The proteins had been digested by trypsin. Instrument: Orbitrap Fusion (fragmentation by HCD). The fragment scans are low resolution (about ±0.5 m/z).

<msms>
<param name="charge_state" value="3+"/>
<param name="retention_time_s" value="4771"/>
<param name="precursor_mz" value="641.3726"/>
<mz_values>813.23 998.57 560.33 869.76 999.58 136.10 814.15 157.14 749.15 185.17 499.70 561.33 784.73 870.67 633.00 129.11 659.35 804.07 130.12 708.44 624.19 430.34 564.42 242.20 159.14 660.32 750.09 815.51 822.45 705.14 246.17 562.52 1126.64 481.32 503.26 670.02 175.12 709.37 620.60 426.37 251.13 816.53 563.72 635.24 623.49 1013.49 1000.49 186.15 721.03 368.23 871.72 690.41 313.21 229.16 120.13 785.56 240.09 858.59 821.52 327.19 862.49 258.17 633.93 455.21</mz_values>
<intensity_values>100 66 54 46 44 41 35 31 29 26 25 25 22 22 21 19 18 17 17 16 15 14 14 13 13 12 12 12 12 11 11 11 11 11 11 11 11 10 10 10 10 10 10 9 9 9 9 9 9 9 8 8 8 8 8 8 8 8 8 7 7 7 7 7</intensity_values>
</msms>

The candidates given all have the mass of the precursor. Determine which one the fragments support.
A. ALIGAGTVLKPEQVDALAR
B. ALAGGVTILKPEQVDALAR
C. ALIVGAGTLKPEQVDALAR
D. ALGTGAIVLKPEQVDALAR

A, namely ALIGAGTVLKPEQVDALAR. For the b and y ions, the match counts are 15 for A, 11 for B, 11 for C and 12 for D.

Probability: 99%
Peaks accounted for: 175.12 is y1 | 246.17 is y2 | 430.34 is y4 | 998.57 is y9 | 1126.64 is y10 | 620.60 is y11(2+) | 670.02 is y12(2+) | 749.15 is y14(2+) | 784.73 is y15(2+) | 813.23 is y16(2+) | 869.76 is y17(2+) | 185.17 is b2 | 426.37 is b5 | 229.16 is y2-NH3 | 327.19 is a4 | 455.21 is a6 | 157.14 is a2 or y1-H2O | 499.70 is y9(2+) or y14(3+) | 999.58 is y9 13C